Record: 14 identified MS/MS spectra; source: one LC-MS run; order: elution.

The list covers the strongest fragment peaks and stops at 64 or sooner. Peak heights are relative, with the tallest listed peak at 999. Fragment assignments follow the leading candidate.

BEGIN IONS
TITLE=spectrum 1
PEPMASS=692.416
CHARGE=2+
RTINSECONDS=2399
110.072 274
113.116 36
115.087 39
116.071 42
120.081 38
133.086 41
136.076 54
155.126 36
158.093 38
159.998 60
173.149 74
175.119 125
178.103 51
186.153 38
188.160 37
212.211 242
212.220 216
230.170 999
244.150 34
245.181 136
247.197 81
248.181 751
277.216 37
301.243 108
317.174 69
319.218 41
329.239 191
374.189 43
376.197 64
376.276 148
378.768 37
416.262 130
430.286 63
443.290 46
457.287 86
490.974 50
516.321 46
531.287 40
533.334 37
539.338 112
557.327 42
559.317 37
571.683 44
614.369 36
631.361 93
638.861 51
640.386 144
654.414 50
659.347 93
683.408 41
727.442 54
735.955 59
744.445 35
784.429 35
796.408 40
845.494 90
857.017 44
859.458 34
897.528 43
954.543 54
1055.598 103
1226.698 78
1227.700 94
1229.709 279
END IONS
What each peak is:
whole tag	230.170
b1+	329.239
y1+	376.276
y3+	640.386
y2+	539.338
a1+	301.243
y8+	1055.598
b5+	631.361
b7+	845.494
b2+	430.286
immonium Y	136.076
y7+	954.543
y6+	897.528
prec-H2O++	683.408
b6+	744.445
Top candidate: [+229.1629]-VTGGSITYK[+229.1629]
Estimated probability: 0.99
Lower-ranked matches: none in contention
PTMs: a TMT 6/10/11-plex tag on the N-terminus and a TMT 6/10/11-plex tag on K9
Theoretical neutral mass: 1382.8175 Da
Intensity explained: 35%
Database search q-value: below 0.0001
Observed mass: 1382.817 Da
Likely co-fragmented peptide: [+229.1629]-RLTALEAEK[+229.1629]IEQEHQDLQR (4+, m/z 692.14): y1+ 175.119, y3+ 416.262, y4+ 531.287, y5+ 659.347, y6+ 796.408

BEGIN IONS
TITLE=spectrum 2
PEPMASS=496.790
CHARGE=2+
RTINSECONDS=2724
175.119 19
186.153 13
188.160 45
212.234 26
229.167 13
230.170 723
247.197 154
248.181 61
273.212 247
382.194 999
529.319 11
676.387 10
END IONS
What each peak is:
whole tag	230.170
a1+	273.212
y1+	175.119
b3+	529.319
b4+	676.387
Top candidate: [+229.1629]-ADLFAAR
Estimated probability: 0.90
Lower-ranked matches: none in contention
PTMs: a TMT 6/10/11-plex tag on the N-terminus
Theoretical neutral mass: 991.5654 Da
Intensity explained: 44%
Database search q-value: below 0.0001
Observed mass: 991.565 Da

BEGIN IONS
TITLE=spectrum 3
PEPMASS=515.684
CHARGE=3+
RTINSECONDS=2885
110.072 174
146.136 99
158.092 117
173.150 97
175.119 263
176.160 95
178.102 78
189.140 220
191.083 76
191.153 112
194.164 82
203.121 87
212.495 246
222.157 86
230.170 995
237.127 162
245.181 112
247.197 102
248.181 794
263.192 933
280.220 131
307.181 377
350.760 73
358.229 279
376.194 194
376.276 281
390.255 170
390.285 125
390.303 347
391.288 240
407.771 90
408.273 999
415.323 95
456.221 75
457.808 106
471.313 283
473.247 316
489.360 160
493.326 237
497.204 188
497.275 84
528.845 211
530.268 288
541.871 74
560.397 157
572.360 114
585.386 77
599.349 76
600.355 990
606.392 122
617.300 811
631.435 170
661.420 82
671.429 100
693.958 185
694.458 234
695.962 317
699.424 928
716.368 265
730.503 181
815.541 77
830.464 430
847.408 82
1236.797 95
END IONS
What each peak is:
b3++	408.273
whole tag	230.170
y1+	376.276
b5++	493.326
b6++	528.845
y5+	730.503
y4+	631.435
y2+	489.360
y3+	560.397
y2++	245.181
b4++	457.808
b7++	585.386
b3+	815.541
b2++	350.760
Top candidate: [+229.1629]-K[+229.1629]LDVAALK[+229.1629]
Estimated probability: 0.99
Lower-ranked matches: none in contention
PTMs: a TMT 6/10/11-plex tag on the N-terminus, a TMT 6/10/11-plex tag on K1 and a TMT 6/10/11-plex tag on K8
Theoretical neutral mass: 1544.0270 Da
Intensity explained: 24%
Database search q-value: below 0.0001
Observed mass: 1544.030 Da
Likely co-fragmented peptide: [+229.1629]-QLEVMVSGPGSGR (3+, m/z 515.95): y1+ 175.119, y4+ 376.194, b2+ 471.313, y5+ 473.247, y6+ 530.268, b3+ 600.355, y7+ 617.300, b4+ 699.424, y8+ 716.368, b5+ 830.464, y9+ 847.408

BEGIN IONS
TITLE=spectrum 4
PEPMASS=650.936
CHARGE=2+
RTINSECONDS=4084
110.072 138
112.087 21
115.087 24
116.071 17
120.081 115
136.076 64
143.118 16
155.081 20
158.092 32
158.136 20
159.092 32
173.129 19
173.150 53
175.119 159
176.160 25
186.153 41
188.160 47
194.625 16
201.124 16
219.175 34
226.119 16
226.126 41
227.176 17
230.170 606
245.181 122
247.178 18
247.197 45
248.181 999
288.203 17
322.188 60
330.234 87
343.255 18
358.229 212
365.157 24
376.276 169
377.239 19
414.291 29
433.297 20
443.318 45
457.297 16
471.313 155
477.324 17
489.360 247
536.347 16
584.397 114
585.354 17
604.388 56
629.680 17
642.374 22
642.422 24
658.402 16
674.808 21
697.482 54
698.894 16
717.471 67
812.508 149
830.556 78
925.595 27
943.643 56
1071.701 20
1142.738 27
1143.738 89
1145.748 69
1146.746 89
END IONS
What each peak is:
whole tag	230.170
y2+	489.360
b1+	358.229
y1+	376.276
b2+	471.313
b5+	812.508
b3+	584.397
a1+	330.234
y5+	830.556
y4+	717.471
y3+	604.388
y6+	943.643
b4+	697.482
a2+	443.318
b6+	925.595
prec-NH3++	642.422
Top candidate: [+229.1629]-QILLDLK[+229.1629]
Estimated probability: 0.99
Lower-ranked matches: none in contention
PTMs: a TMT 6/10/11-plex tag on the N-terminus and a TMT 6/10/11-plex tag on K7
Theoretical neutral mass: 1299.8532 Da
Intensity explained: 43%
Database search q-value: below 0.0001
Observed mass: 1299.857 Da

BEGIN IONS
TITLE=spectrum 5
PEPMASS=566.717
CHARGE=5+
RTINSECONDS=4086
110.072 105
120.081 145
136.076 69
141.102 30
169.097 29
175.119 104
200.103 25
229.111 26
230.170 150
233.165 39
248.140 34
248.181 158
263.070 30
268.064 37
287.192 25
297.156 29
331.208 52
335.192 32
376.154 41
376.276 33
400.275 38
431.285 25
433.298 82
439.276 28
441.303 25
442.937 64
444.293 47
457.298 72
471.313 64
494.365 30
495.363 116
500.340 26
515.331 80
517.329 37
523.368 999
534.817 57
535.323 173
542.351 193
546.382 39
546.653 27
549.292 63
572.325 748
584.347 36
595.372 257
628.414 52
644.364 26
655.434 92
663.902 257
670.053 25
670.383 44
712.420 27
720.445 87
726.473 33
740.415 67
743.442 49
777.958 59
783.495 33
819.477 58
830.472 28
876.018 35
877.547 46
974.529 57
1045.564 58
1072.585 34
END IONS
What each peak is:
b4+	572.325
y9++	595.372
y10++	663.902
whole tag	230.170
immonium F	120.081
immonium H	110.072
y11++	720.445
y2+	433.298
b3+	457.298
b6+	740.415
y10+++	442.937
y12++	777.958
y6+	877.547
internal LM[+15.9949]D	376.154
y3+	546.382
b2+	400.275
y7++	517.329
y17-NH3++	1072.585
y1+	376.276
internal M[+15.9949]D	263.070
internal PA-CO	141.102
internal PA	169.097
internal PAQ	297.156
y6++	439.276
a6+	712.420
internal AQ	200.103
b1+	287.192
Top candidate: [+229.1629]-GLGDPAQFLM[+15.9949]DIHGVRPPHLGK[+229.1629]
Estimated probability: 0.99
Lower-ranked matches: none in contention
PTMs: a TMT 6/10/11-plex tag on the N-terminus, oxidation on M10 and a TMT 6/10/11-plex tag on K22
Theoretical neutral mass: 2828.5525 Da
Intensity explained: 45%
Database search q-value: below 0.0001
Observed mass: 2828.549 Da
Likely co-fragmented peptide: [+229.1629]-LQAIAGSSDLAIGVR (3+, m/z 567.34): y1+ 175.119, y3+ 331.208, y4+ 444.293, b2+ 471.313, y5+ 515.331, b3+ 542.351, y6+ 628.414, b4+ 655.434, b5+ 726.473, y7+ 743.442, b6+ 783.495, y8+ 830.472, y10+ 974.529, y11+ 1045.564

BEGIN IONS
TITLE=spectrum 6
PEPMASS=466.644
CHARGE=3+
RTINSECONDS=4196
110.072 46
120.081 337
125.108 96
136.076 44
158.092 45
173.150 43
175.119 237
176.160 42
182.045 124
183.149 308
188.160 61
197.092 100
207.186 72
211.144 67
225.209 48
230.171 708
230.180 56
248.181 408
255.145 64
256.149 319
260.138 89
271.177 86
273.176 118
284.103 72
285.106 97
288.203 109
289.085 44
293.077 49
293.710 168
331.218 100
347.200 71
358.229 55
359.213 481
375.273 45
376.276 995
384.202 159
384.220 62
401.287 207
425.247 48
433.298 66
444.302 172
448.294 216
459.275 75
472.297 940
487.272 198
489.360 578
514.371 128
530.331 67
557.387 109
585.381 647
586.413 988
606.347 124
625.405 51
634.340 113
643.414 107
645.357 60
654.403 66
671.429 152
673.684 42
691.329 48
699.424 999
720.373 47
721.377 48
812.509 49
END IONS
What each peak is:
b4+	699.424
y1+	376.276
y3+	586.413
b2+	472.297
whole tag	230.171
b3+	585.381
y2+	489.360
b1+	359.213
internal IP-CO	183.149
a2+	444.302
y3++	293.710
a4+	671.429
a3+	557.387
a1+	331.218
internal IP	211.144
b5+	812.509
Top candidate: [+229.1629]-ELINIPIK[+229.1629]
Estimated probability: 0.99
Lower-ranked matches: none in contention
PTMs: a TMT 6/10/11-plex tag on the N-terminus and a TMT 6/10/11-plex tag on K8
Theoretical neutral mass: 1396.9059 Da
Intensity explained: 60%
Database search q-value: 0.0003
Observed mass: 1396.910 Da

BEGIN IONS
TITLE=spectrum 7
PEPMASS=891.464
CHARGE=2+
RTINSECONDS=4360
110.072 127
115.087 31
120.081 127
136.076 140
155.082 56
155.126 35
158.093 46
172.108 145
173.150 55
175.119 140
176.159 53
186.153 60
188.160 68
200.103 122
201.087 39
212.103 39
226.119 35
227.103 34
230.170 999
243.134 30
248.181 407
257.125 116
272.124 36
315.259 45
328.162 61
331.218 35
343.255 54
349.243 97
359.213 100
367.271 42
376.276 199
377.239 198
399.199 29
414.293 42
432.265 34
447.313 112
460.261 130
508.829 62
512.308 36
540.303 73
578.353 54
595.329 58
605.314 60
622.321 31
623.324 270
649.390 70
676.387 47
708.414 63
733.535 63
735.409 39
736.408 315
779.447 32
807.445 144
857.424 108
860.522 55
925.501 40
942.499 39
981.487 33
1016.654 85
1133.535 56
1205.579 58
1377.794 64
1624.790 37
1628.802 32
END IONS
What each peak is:
whole tag	230.170
y1+	376.276
b1+	377.239
immonium Y	136.076
immonium F	120.081
y2+	447.313
b5+	857.424
a1+	349.243
b2+	540.303
y4+	649.390
b7+	1133.535
y3+	578.353
y6+	925.501
a2+	512.308
Top candidate: [+229.1629]-FYTTDFEAMAK[+229.1629]
Estimated probability: 0.99
Lower-ranked matches: none in contention
PTMs: a TMT 6/10/11-plex tag on the N-terminus and a TMT 6/10/11-plex tag on K11
Theoretical neutral mass: 1780.9112 Da
Intensity explained: 38%
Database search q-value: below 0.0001
Observed mass: 1780.913 Da

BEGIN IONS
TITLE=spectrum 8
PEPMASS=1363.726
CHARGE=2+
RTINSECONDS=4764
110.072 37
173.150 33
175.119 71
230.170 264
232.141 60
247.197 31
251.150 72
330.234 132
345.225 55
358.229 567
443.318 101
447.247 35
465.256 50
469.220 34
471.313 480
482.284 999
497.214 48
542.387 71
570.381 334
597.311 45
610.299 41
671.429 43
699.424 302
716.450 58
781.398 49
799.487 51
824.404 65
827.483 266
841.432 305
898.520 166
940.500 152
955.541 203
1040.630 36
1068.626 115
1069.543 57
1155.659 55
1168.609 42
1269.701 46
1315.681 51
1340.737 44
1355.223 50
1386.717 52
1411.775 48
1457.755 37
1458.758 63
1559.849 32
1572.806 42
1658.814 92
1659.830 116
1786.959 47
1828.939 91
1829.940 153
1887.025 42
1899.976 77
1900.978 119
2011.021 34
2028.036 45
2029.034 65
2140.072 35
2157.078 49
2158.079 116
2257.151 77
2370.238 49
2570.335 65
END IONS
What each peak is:
y4+	482.284
b1+	358.229
b2+	471.313
b3+	570.381
y7+	841.432
b4+	699.424
b5+	827.483
whole tag	230.170
b7+	955.541
b6+	898.520
y17+ iso1	1829.940
y8+	940.500
a1+	330.234
y18+ iso1	1900.978
y20+ iso1	2158.079
b8+	1068.626
a2+	443.318
y17+	1828.939
y18+	1899.976
internal HL	251.150
y1+	175.119
a3+	542.387
y7-NH3+	824.404
y19+ iso1	2029.034
y13+ iso1	1458.758
y2+	232.141
y9+	1069.543
y3+	345.225
b9+	1155.659
y12+	1386.717
a5+	799.487
y11+	1315.681
y4-NH3+	465.256
prec-NH3++	1355.223
y20+	2157.078
internal PFDH	497.214
b12+	1411.775
b15+	1786.959
b10+	1269.701
y19+	2028.036
y5+	597.311
b11+	1340.737
a4+	671.429
y10+	1168.609
internal PFDHL	610.299
y13+	1457.755
immonium H	110.072
a8+	1040.630
y19-NH3+	2011.021
Top candidate: [+229.1629]-QLVEQAGISNAAFVEVPFDHLGR
Estimated probability: 0.99
Lower-ranked matches: none in contention
PTMs: a TMT 6/10/11-plex tag on the N-terminus
Theoretical neutral mass: 2725.4391 Da
Intensity explained: 89%
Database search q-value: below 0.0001
Observed mass: 2725.437 Da

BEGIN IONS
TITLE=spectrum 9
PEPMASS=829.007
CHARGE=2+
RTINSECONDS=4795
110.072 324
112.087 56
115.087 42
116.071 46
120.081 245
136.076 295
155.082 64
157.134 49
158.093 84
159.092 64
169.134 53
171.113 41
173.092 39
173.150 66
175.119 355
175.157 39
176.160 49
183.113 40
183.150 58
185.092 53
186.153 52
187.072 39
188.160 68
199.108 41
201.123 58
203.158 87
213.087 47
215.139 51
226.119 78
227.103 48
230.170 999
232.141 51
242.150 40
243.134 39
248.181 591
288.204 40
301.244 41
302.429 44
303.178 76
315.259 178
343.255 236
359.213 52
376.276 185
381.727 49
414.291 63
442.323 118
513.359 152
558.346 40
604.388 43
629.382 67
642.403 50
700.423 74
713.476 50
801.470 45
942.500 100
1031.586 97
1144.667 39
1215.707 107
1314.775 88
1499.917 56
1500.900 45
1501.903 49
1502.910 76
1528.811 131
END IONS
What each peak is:
whole tag	230.170
y1+	175.119
b1+	343.255
a1+	315.259
b3+	513.359
b2+	442.323
y13+	1215.707
y11+	1031.586
y14+	1314.775
y1-NH3+	158.093
immonium R-NH3	112.087
internal AIG	242.150
y2+	288.204
y12+	1144.667
Top candidate: [+229.1629]-IVAIGGGTGLSTLLR
Estimated probability: 0.90
Lower-ranked matches: none in contention
PTMs: a TMT 6/10/11-plex tag on the N-terminus
Theoretical neutral mass: 1656.0137 Da
Intensity explained: 38%
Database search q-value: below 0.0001
Observed mass: 1655.999 Da

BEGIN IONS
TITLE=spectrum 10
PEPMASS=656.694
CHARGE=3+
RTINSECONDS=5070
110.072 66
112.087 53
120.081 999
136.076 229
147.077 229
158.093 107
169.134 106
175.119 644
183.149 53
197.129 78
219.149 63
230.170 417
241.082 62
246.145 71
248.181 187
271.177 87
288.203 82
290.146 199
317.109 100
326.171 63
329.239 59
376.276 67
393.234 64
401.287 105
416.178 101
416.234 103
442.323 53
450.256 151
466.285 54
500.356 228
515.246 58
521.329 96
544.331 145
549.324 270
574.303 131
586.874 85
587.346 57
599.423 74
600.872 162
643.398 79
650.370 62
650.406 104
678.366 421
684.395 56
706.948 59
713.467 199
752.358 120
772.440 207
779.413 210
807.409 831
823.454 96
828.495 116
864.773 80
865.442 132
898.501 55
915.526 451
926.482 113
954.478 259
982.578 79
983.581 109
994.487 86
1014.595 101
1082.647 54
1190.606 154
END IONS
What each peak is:
immonium F	120.081
b5+	807.409
y1+	175.119
y8+	915.526
b4+	678.366
whole tag	230.170
b3+	549.324
b6+	954.478
immonium Y	136.076
y4+	500.356
y14-H2O++	779.413
y6+	713.467
b2+	450.256
y7+	828.495
a6+	926.482
y1-NH3+	158.093
y3+	401.287
y9+	1014.595
internal VSDN	416.178
internal SDN	317.109
a3+	521.329
y2-NH3+	271.177
y2+	288.203
y5+	599.423
b1+	393.234
a4+	650.370
y8-NH3+	898.501
immonium R-NH3	112.087
Top candidate: [+229.1629]-YGVEEFVSDNVVILR
Estimated probability: 0.99
Lower-ranked matches: none in contention
PTMs: a TMT 6/10/11-plex tag on the N-terminus
Theoretical neutral mass: 1967.0567 Da
Intensity explained: 65%
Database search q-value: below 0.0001
Observed mass: 1967.060 Da

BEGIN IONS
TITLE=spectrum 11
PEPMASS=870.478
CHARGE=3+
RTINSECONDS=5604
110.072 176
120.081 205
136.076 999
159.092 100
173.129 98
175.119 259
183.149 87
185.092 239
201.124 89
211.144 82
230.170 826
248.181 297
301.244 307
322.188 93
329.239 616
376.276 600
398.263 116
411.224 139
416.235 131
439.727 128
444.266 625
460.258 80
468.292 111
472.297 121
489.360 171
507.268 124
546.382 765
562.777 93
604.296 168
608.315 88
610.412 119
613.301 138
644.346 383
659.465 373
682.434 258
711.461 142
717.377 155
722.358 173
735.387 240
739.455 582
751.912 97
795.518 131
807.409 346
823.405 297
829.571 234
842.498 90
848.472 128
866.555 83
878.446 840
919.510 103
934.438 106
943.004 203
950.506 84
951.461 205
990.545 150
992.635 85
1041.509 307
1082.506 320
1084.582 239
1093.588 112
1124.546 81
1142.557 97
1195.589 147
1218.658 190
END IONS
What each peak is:
immonium Y	136.076
b6+	878.446
whole tag	230.170
y3+	546.382
y1+	376.276
b4+	644.346
y4+	659.465
b5+	807.409
b7+	1041.509
y6+	829.571
y2+	489.360
b2+	416.235
b8+	1142.557
y7+	992.635
b8-H2O+	1124.546
Top candidate: [+229.1629]-ADIDYAYTTATTTYGILGIK[+229.1629]
Estimated probability: 0.99
Lower-ranked matches: none in contention
PTMs: a TMT 6/10/11-plex tag on the N-terminus and a TMT 6/10/11-plex tag on K20
Theoretical neutral mass: 2608.4042 Da
Intensity explained: 41%
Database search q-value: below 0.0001
Observed mass: 2608.412 Da

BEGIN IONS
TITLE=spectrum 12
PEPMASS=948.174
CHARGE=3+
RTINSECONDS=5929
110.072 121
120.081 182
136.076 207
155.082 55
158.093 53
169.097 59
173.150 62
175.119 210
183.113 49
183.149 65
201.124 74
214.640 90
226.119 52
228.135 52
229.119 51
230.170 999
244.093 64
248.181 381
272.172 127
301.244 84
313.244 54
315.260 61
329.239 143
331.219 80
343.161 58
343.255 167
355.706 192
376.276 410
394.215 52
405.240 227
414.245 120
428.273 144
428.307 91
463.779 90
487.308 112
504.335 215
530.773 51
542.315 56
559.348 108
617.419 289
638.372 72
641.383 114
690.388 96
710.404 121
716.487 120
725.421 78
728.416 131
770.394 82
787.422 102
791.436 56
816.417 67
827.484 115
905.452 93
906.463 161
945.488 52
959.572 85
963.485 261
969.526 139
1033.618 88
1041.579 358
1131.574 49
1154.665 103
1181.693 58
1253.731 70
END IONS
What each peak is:
whole tag	230.170
y1+	175.119
immonium F	120.081
y3+	428.273
b1+	329.239
y18++	969.526
y2+	272.172
b3+	559.348
y6+	787.422
b4+	690.388
b2+	428.307
y3++	214.640
a1+	301.244
y6-NH3+	770.394
b5+	791.436
y1-NH3+	158.093
internal GPA	226.119
y6++	394.215
Top candidate: [+229.1629]-VVMMTNGPAATIGEVLEIPFDRPR
Estimated probability: 0.90
Lower-ranked matches: none in contention
PTMs: a TMT 6/10/11-plex tag on the N-terminus
Theoretical neutral mass: 2841.5084 Da
Intensity explained: 33%
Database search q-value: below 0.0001
Observed mass: 2841.500 Da

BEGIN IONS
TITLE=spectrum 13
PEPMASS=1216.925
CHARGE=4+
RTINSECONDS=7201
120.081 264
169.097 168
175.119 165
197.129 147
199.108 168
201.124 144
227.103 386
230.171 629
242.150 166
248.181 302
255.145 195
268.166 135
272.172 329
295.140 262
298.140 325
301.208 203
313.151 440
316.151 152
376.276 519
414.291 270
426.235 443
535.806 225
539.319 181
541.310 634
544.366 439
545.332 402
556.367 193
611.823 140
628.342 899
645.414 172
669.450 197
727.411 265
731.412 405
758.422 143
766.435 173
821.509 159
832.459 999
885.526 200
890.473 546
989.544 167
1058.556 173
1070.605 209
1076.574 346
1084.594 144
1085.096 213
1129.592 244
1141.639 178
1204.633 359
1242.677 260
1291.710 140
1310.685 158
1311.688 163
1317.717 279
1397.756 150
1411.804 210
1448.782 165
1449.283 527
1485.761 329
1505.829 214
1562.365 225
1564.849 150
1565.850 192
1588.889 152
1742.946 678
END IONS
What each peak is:
b5+	832.459
y6+	628.342
y16+	1742.946
y5+	541.310
whole tag	230.171
y8+	890.473
b22++ iso1	1449.283
internal LPSQ	426.235
internal PSQ	313.151
b4+	731.412
b3+	545.332
internal PE	227.103
y11+	1204.633
y10+	1076.574
y2+	272.172
b11+	1485.761
internal PEA	298.140
y12+	1317.717
b2+	414.291
y7+	727.411
internal PSQ-H2O	295.140
b9+	1242.677
b8+	1129.592
b15++ iso1	1085.096
b1+	301.208
y2-NH3+	255.145
internal PSQLI	539.319
b7+	1058.556
internal TP	199.108
internal AP	169.097
y9+	989.544
internal IQ	242.150
y1+	175.119
b22++	1448.782
internal TVD	316.151
b15++	1084.594
internal VT	201.124
Top candidate: [+229.1629]-AIMWTPEAIQDPDK[+229.1629]ILNSVTVDILPSQLIQSVYVSPTAPR
Estimated probability: 0.99
Lower-ranked matches: none in contention
PTMs: a TMT 6/10/11-plex tag on the N-terminus and a TMT 6/10/11-plex tag on K14
Theoretical neutral mass: 4863.6502 Da
Intensity explained: 70%
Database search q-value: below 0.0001
Observed mass: 4863.671 Da

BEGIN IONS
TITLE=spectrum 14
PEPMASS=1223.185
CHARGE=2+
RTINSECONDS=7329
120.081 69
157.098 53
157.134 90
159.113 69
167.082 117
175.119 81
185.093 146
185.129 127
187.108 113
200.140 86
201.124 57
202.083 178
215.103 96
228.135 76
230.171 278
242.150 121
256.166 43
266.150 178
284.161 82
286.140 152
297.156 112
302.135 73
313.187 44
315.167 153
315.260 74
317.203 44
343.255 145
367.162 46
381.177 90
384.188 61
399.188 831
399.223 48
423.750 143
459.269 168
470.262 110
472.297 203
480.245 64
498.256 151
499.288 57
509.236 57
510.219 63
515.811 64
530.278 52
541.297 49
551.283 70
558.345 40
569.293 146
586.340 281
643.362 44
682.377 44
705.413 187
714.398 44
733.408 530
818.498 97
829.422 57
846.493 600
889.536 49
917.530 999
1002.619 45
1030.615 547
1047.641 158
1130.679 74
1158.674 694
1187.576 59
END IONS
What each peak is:
b6+	917.530
internal PSVD	399.188
b8+	1158.674
b5+	846.493
b7+	1030.615
b4+	733.408
b3+	586.340
whole tag	230.171
b2+	472.297
a4+	705.413
internal PSV-H2O	266.150
internal SN	202.083
internal LSN	315.167
internal DVA	286.140
internal PSVDV	498.256
internal PSVDVA	569.293
internal PS	185.093
b1+	343.255
internal LA	185.129
internal LQ	242.150
internal PS-H2O	167.082
y2-H2O+	187.108
internal LSN-H2O	297.156
a5+	818.498
internal VD	215.103
internal LA-CO	157.134
internal NI-CO	200.140
internal PSV	284.161
internal NI	228.135
a8+	1130.679
a1+	315.260
internal SVD	302.135
immonium F	120.081
internal LS	201.124
internal PS-CO	157.098
a6+	889.536
internal DVAL	399.223
a7+	1002.619
internal ALQ	313.187
a3+	558.345
Top candidate: [+229.1629]-LENFLALQPSVDVALSNISVS
Estimated probability: 0.90
Lower-ranked matches: none in contention
PTMs: a TMT 6/10/11-plex tag on the N-terminus
Theoretical neutral mass: 2444.3365 Da
Intensity explained: 82%
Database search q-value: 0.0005
Observed mass: 2444.355 Da

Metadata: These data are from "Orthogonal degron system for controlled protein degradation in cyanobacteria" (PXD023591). The sample material stems from Synechococcus elongatus PCC 7942 = FACHB-805. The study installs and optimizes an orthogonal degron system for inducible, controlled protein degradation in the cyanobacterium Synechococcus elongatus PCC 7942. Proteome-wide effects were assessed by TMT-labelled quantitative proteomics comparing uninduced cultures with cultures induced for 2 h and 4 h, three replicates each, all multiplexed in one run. Acetone precipitation, TFE-assisted reduction/alkylation, trypsin/LysC digestion, C18 StageTip cleanup, TMT labelling and pooling; nanoLC C18 125-min gradient on Q Exactive HF-X, top-15 HCD DDA. Experimental condition: strain: PCC 7942; method: TMT labelling, nanoLC-MS/MS Q Exactive HF-X, HCD DDA; mixed conditions: uninduced, 2 h induced, 4 h induced degron system (3 replicates each). Peptides were generated by digestion with trypsin.